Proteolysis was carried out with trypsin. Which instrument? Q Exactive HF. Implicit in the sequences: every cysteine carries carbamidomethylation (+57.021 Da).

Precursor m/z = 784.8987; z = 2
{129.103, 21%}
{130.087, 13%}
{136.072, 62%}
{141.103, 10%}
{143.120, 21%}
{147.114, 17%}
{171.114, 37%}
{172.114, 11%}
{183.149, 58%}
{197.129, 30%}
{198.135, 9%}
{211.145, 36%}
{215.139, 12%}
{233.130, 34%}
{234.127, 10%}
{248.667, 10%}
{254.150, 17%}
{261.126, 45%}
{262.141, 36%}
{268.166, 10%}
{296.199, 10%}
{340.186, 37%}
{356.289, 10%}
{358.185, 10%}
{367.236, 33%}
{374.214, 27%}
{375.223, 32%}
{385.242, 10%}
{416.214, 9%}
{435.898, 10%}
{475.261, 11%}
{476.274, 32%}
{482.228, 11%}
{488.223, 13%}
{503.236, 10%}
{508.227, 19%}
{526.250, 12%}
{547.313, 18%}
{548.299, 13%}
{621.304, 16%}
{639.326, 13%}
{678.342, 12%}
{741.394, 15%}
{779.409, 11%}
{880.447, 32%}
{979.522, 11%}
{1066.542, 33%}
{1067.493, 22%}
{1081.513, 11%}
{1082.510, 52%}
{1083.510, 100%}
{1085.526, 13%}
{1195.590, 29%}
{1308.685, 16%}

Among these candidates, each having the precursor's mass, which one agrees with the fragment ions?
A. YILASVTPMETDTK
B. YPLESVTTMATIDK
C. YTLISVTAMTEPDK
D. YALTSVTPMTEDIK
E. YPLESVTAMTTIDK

B, sequence YPLESVTTMATIDK.

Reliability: 99%
Fragment annotation:
147.114: y1
262.141: y2
375.223: y3
476.274: y4
547.313: y5
678.342: y6
779.409: y7
880.447: y8
979.522: y9
1066.542: y10
1195.590: y11
1308.685: y12
261.126: b2
374.214: b3
129.103: y1-H2O
130.087: y1-NH3
233.130: a2
340.186: internal PLE